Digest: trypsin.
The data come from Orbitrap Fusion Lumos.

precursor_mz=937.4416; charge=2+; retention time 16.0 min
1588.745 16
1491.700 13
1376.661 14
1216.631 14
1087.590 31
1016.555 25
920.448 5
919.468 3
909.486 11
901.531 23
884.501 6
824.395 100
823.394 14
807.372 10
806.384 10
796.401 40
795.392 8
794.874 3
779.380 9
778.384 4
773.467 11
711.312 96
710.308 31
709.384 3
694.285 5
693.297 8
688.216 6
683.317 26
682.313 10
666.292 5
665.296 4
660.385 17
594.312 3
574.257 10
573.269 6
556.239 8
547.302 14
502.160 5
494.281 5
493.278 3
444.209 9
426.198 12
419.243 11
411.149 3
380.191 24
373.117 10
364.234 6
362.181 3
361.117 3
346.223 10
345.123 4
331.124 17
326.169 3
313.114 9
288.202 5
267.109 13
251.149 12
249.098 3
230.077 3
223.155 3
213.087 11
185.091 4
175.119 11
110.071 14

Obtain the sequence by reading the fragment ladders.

With m/z 937.4416 and charge 2+, the precursor has a neutral mass of 1872.869 Da.

The y-ion series, read from the C-terminus, with a start of 19.018 (water plus a proton):
y1 175.119: +156.101 = R
y2 288.202: +113.083 = L/I
y3 419.243: +131.041 = M
y4 547.302: +128.059 = Q
y5 660.385: +113.083 = L/I
y6 773.467: +113.082 = L/I
y7 901.531: +128.064 = Q
y8 1016.555: +115.024 = D
y9 1087.590: +71.035 = A
y10 1216.631: +129.041 = E
y11 1376.661: +160.030 = C(+57.02)
y12 1491.700: +115.039 = D
y13 1588.745: +97.045 = P
The gap from the last y ion to the whole peptide (MH+) is 285.13, which corresponds to a gap that could be E + R, or V + W

What the steps support is <gap 285.13>PDC(cam)EADQLLQMLR; they leave the rest open. Each L may be isoleucine.

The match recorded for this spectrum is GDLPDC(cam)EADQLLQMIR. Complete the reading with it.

285.13 Da is GDL, whose residues add up to 285.132.
Calculated mass 1872.871 Da; observed 1872.869 Da.

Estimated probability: 99%
Ion assignments: {"175.119": "y1", "288.202": "y2", "326.169": "internal-DLP", "361.117": "internal-C(cam)EA", "373.117": "internal-PDC(cam)", "419.243": "y3", "502.160": "internal-PDC(cam)E", "547.302": "y4", "660.385": "y5", "773.467": "y6", "794.874": "y13(2+)", "884.501": "y7-NH3", "901.531": "y7", "1016.555": "y8", "1087.590": "y9", "1216.631": "y10", "1376.661": "y11", "1491.700": "y12", "1588.745": "y13"}